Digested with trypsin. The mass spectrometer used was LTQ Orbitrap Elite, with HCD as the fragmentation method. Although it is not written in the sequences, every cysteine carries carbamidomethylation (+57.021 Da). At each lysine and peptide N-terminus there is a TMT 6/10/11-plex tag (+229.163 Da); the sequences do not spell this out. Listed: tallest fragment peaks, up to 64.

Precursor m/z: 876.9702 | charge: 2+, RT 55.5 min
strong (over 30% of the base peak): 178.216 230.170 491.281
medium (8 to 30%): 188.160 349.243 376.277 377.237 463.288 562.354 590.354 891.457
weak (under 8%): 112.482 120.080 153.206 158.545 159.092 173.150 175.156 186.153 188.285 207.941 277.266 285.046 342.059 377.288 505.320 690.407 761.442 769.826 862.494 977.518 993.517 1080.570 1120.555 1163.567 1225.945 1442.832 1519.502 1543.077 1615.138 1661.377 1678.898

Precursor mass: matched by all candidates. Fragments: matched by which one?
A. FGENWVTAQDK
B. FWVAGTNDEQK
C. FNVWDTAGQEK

Answer: C, FNVWDTAGQEK.

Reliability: 99%
Assignments: 120.08 is imm(F); 159.09 is imm(W); 230.17 is cleaved tag; 349.24 is a1; 376.28 is y1; 377.24 is b1; 463.29 is a2; 491.28 is b2; 505.32 is y2; 562.35 is a3; 590.35 is b3; 690.41 is y4; 761.44 is y5; 862.49 is y6; 891.46 is b5; 977.52 is y7; 1120.56 is b8; 1163.57 is y8